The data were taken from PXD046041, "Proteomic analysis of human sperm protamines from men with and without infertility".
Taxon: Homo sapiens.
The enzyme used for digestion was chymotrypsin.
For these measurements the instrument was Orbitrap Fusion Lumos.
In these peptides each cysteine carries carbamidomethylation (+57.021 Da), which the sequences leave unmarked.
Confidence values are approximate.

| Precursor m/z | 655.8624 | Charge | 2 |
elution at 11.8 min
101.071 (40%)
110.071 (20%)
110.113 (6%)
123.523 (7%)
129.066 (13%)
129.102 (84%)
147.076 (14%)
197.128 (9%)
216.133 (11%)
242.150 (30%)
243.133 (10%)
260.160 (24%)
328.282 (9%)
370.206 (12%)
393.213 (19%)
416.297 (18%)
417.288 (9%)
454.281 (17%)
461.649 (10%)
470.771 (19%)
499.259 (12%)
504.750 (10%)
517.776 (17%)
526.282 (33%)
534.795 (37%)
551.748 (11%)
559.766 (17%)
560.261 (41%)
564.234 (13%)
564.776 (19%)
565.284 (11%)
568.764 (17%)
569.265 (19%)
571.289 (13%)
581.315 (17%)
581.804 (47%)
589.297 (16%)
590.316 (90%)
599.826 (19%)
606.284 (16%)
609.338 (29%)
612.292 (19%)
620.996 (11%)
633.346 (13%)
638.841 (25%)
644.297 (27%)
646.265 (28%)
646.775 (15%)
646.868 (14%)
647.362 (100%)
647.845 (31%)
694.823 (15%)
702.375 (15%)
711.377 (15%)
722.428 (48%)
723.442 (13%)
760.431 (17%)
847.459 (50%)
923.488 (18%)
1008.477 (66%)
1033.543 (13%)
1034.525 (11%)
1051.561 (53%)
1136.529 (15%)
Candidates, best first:
  KSKQHLGGSQQL	99%
PTMs: none | Formula: C55H95N19O18 | Calculated mass: 1309.7102 Da | Precursor error: -0.0 ppm | Explained intensity: 38% | Bonds covered: 6 of 11 | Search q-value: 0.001 | From protein: Semenogelin-2 (SEMG2, Q02383) | Taxon: Homo sapiens | Neutral mass: 1309.710 Da
Ion assignments:
260.160	y2
589.297	y6
702.375	y7
216.133	b2
609.338	b5
722.428	b6
923.488	b9
1051.561	b10
526.282	b10++
590.316	b11++
242.150	y2-H2O
243.133	y2-NH3
370.206	y3-H2O
571.289	y6-H2O
454.281	b4-H2O
1033.543	b10-H2O
1034.525	b10-NH3
517.776	b10-NH3++
581.315	b11-H2O++
581.804	b11-NH3++
101.071	immonium Q
110.071	immonium H